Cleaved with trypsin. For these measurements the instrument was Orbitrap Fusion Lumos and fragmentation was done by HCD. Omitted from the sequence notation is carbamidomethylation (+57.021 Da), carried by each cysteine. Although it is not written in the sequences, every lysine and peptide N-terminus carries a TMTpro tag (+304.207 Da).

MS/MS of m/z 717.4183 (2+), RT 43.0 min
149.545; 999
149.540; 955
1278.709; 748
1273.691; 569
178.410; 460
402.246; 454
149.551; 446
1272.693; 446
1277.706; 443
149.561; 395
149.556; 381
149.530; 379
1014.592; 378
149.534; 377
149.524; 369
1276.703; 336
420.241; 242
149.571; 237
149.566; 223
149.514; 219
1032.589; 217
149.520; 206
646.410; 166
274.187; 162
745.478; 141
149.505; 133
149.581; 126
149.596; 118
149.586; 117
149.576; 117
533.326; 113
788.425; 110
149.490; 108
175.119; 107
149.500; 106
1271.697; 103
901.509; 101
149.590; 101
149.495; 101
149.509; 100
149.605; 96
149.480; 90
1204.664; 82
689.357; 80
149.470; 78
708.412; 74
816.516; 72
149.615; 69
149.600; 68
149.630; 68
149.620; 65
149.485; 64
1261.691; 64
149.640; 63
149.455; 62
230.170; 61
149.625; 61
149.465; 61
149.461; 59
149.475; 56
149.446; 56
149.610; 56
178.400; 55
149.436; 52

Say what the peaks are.
402.246 -> y4, 1014.592 -> y10, 420.241 -> b1, 1032.589 -> b7, 646.410 -> b3, 745.478 -> b4, 533.326 -> b2, 788.425 -> y8, 175.119 -> y1, 901.509 -> y9, 689.357 -> y7, 708.412 -> precursor-H2O²⁺, 816.516 -> b5

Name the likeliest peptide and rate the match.
DILVATDVAGR
ID confidence: 99%
Also possible: none in contention

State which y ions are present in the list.
y1, y4, y7, y8, y9 and y10.

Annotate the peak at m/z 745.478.
The signal at m/z 745.478 corresponds to b4, namely the first 4 residues (DILV), charge 1+.